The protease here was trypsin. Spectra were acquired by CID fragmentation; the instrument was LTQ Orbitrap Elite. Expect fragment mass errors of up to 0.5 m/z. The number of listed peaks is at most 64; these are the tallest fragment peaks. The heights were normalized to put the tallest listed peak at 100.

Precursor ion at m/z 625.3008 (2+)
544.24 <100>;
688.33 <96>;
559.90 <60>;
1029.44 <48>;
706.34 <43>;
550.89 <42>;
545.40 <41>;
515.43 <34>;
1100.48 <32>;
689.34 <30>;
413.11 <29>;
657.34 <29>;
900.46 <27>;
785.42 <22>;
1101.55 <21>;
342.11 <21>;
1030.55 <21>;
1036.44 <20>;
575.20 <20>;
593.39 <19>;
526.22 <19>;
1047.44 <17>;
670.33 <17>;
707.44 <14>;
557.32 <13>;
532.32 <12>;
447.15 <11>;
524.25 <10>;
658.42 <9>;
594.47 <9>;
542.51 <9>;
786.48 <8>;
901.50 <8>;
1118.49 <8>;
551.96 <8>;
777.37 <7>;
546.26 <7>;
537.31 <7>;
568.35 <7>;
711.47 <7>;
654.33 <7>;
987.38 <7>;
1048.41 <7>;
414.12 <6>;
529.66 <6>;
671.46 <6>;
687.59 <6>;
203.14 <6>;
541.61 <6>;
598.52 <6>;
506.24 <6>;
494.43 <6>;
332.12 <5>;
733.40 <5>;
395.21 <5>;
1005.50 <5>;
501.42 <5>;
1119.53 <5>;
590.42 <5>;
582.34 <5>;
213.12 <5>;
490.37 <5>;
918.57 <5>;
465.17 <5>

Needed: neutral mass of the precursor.
(m/z − 1.00728) × 2 = 1248.587 Da.

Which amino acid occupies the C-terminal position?
It is leucine or isoleucine (L/I).

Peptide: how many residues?
It contains 11 residues.

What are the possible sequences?
EGYDKLPDEAL
Posterior probability: 99%

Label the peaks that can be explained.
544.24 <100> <y5>;
688.33 <96> <b6-18>;
559.90 <60> <b10(2+)>;
1029.44 <48> <b9-18>;
706.34 <43> <b6>;
550.89 <42> <?>;
545.40 <41> <y5+i>;
515.43 <34> <?>;
1100.48 <32> <b10-18>;
689.34 <30> <b6-18+i>;
413.11 <29> <?>;
657.34 <29> <y6>;
900.46 <27> <y8>;
785.42 <22> <y7 or b7-18>;
1101.55 <21> <b10-18+i>;
342.11 <21> <?>;
1030.55 <21> <b9-18+i>;
1036.44 <20> <?>;
575.20 <20> <b5-18>;
593.39 <19> <b5>;
526.22 <19> <y5-18>;
1047.44 <17> <b9>;
670.33 <17> <?>;
707.44 <14> <b6+i>;
557.32 <13> <?>;
532.32 <12> <y9(2+)>;
447.15 <11> <b4-18 or y4>;
524.25 <10> <b9(2+)>;
658.42 <9> <y6+i>;
594.47 <9> <b5+i>;
542.51 <9> <?>;
786.48 <8> <?>;
901.50 <8> <y8+i>;
1118.49 <8> <b10>;
551.96 <8> <?>;
777.37 <7> <?>;
546.26 <7> <?>;
537.31 <7> <?>;
568.35 <7> <?>;
711.47 <7> <?>;
654.33 <7> <?>;
987.38 <7> <?>;
1048.41 <7> <b9+i>;
414.12 <6> <?>;
529.66 <6> <?>;
671.46 <6> <?>;
687.59 <6> <?>;
203.14 <6> <y2>;
541.61 <6> <?>;
598.52 <6> <?>;
506.24 <6> <?>;
494.43 <6> <?>;
332.12 <5> <?>;
733.40 <5> <?>;
395.21 <5> <?>;
1005.50 <5> <?>;
501.42 <5> <?>;
1119.53 <5> <b10+i>;
590.42 <5> <?>;
582.34 <5> <?>;
213.12 <5> <?>;
490.37 <5> <?>;
918.57 <5> <?>;
465.17 <5> <b4>

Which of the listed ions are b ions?
b4, b5, b6, b9 and b10.

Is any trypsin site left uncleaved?
Cleavage was missed after K5, for a total of 1.

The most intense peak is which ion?
The ion y5 gives the peak at m/z 544.24; it corresponds to the last 5 residues (PDEAL), charge 1+.

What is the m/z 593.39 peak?
The signal at m/z 593.39 is annotated b5: the first 5 residues (EGYDK), charge 1+.